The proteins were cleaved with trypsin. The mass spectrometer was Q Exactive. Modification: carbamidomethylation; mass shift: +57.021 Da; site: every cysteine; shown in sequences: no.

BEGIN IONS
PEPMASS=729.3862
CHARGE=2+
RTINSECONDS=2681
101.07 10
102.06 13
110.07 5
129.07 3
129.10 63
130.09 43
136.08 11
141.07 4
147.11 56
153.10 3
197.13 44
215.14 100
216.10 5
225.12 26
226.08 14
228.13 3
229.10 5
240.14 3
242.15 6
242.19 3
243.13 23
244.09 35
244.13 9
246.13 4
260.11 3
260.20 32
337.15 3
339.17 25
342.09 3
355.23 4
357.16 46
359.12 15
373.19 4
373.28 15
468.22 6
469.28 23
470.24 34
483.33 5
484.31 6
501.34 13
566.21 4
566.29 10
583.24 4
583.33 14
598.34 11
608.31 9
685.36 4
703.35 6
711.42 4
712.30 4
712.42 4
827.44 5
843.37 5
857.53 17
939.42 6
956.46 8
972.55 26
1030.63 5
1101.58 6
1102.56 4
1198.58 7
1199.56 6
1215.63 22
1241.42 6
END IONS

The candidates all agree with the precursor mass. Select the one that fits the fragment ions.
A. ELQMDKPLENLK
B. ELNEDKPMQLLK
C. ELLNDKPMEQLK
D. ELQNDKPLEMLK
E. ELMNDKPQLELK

Answer: B

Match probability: 99%
Peak labels: 215.14 -> a2, 129.10 -> y1-H2O, 147.11 -> y1, 357.16 -> int(PMQ), 130.09 -> y1-NH3, 244.09 -> int(NE), 470.24 -> int(PMQL), 260.20 -> y2, 972.55 -> y8, 225.12 -> b2-H2O, 339.17 -> b3-H2O, 243.13 -> b2, 1215.63 -> y10, 857.53 -> y7, 373.28 -> y3, 359.12 -> int(NED), 583.33 -> int(PMQLL), 226.08 -> int(NE-H2O), 102.06 -> a1, 501.34 -> y4, 101.07 -> immonium Q, 244.13 -> int(DK), 608.31 -> y10(2+), 1198.58 -> b10, 484.31 -> y4-NH3, 468.22 -> b4-H2O, 1101.58 -> y9, 242.15 -> int(QL), 939.42 -> b8-H2O, 216.10 -> int(NE-CO), 483.33 -> y4-H2O, 229.10 -> int(PM), 355.23 -> int(QLL), 712.42 -> y6-NH3, 373.19 -> int(MQL), 712.30 -> b6-NH3, 583.24 -> b5-H2O, 228.13 -> int(LN), 242.19 -> y2-H2O, 260.11 -> int(MQ)